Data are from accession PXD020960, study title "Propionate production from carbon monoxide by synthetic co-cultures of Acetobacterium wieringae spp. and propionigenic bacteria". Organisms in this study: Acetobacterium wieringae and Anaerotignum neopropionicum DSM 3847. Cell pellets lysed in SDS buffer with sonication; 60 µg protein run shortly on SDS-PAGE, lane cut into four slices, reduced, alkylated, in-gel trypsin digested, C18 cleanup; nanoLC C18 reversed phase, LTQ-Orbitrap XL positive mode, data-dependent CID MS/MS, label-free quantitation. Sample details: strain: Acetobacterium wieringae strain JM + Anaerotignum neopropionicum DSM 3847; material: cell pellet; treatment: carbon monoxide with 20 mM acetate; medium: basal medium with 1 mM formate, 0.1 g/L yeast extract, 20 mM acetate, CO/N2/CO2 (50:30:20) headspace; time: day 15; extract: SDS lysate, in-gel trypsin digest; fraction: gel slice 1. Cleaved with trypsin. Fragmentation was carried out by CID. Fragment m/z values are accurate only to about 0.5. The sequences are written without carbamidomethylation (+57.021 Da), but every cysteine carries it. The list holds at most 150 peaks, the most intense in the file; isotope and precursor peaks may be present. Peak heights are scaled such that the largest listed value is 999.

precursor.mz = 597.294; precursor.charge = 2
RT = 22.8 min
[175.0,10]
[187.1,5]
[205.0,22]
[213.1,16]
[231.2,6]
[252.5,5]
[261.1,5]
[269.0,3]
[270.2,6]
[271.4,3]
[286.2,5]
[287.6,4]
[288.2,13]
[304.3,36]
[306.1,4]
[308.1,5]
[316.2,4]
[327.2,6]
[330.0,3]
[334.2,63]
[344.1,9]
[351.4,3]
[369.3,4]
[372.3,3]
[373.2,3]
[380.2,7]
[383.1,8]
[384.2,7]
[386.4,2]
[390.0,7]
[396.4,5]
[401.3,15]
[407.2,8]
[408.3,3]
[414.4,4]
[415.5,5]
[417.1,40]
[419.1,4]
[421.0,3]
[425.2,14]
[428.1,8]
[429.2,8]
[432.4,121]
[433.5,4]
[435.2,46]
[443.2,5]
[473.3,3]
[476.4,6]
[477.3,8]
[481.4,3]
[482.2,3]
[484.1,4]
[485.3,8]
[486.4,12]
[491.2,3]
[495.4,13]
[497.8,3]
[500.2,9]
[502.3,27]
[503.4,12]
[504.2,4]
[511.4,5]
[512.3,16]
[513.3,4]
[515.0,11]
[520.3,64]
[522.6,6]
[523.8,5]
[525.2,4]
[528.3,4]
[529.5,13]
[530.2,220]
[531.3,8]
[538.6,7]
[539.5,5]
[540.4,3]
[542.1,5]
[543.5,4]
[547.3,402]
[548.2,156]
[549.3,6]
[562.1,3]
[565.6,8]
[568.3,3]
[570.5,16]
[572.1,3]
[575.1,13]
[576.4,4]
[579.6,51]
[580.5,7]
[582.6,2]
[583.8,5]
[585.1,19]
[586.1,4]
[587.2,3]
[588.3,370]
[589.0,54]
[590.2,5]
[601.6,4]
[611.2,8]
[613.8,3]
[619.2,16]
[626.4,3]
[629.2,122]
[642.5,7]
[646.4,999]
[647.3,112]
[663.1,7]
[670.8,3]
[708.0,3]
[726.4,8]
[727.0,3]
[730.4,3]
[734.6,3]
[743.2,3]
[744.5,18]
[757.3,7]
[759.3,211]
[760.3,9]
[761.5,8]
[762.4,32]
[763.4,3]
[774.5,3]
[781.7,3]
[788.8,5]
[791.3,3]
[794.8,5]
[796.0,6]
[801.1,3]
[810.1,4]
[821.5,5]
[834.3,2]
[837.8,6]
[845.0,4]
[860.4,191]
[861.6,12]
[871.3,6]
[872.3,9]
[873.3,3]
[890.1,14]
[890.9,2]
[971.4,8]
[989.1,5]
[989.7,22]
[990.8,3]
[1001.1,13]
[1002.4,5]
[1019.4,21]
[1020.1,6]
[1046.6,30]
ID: FGETIVDQER [99%]
Modifications: none
Theoretical neutral mass: 1192.5724 Da
Matched intensity: 72%
Backbone bonds with an ion: 9 of 9
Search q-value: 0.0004
Source protein: Nickel-dependent lactate racemase (larA, A0ABY6HCG8)
Species: Acetobacterium wieringae
Observed mass: 1192.573 Da
Stretches of unproven order: none
Assigned peaks: b2+ = 205.0, y2+ = 304.3, b3+ = 334.2, b4-H2O+ = 417.1, y3+ = 432.4, y3+ 13C = 433.5, b4+ = 435.2, a5+ = 520.3, y4-NH3+ or b5-H2O+ = 530.2, y4+ = 547.3, precursor-H2O++ = 588.3, b6-H2O+ or y5-NH3+ = 629.2, y5+ = 646.4, y6+ = 759.3, y6+ 13C = 760.3, b7+ = 762.4, b7+ 13C = 763.4, y7+ = 860.4, y7+ 13C = 861.6, y8+ = 989.7, y8+ 13C = 990.8, b9+ = 1019.4, y9+ = 1046.6